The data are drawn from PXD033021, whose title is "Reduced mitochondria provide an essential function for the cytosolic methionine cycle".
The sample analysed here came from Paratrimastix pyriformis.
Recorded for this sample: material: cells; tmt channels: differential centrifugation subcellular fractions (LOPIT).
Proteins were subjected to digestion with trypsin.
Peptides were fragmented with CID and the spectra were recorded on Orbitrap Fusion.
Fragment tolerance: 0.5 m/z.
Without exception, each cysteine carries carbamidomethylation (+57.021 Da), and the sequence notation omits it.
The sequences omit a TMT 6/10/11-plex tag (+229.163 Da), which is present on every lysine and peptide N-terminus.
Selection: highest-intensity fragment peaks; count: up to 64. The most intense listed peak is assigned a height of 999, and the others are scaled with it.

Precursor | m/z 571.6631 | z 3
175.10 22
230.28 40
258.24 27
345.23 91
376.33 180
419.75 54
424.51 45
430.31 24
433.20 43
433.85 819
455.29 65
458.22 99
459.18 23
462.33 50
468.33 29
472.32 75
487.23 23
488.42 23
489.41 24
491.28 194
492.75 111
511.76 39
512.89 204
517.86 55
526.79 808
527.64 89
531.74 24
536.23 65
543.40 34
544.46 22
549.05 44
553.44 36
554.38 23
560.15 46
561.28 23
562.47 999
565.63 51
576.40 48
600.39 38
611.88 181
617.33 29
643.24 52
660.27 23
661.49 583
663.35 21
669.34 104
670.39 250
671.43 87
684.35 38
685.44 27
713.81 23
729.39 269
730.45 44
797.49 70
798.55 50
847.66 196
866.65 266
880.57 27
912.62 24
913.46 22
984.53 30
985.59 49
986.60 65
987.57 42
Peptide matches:
1) ISGLEHWVADK, 99%
Modified residues: only the fixed ones | Molecular formula: C73[13C]8H127N17[15N]2O21 | Calculated mass: 1711.9663 Da | Matched intensity: 68% | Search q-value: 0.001 | Species: Paratrimastix pyriformis
Marked peaks:
175.10 22 ?
230.28 40 ?
258.24 27 ?
345.23 91 ?
376.33 180 y1
419.75 54 ?
424.51 45 y5 2+
430.31 24 b2
433.20 43 ?
433.85 819 b6 2+
455.29 65 ?
458.22 99 ?
459.18 23 ?
462.33 50 ?
468.33 29 ?
472.32 75 ?
487.23 23 b3
488.42 23 ?
489.41 24 ?
491.28 194 y2
492.75 111 y6 2+
511.76 39 ?
512.89 204 ?
517.86 55 ?
526.79 808 b7 2+
527.64 89 ?
531.74 24 ?
536.23 65 ?
543.40 34 ?
544.46 22 ?
549.05 44 ?
553.44 36 ?
554.38 23 ?
560.15 46 ?
561.28 23 ?
562.47 999 y3
565.63 51 ?
576.40 48 b8 2+
600.39 38 b4
611.88 181 b9 2+
617.33 29 ?
643.24 52 ?
660.27 23 ?
661.49 583 y4
663.35 21 ?
669.34 104 b10 2+
670.39 250 ?
671.43 87 ?
684.35 38 ?
685.44 27 ?
713.81 23 ?
729.39 269 b5
730.45 44 b5 isotope
797.49 70 ?
798.55 50 ?
847.66 196 y5
866.65 266 b6
880.57 27 ?
912.62 24 ?
913.46 22 ?
984.53 30 y6
985.59 49 ?
986.60 65 ?
987.57 42 ?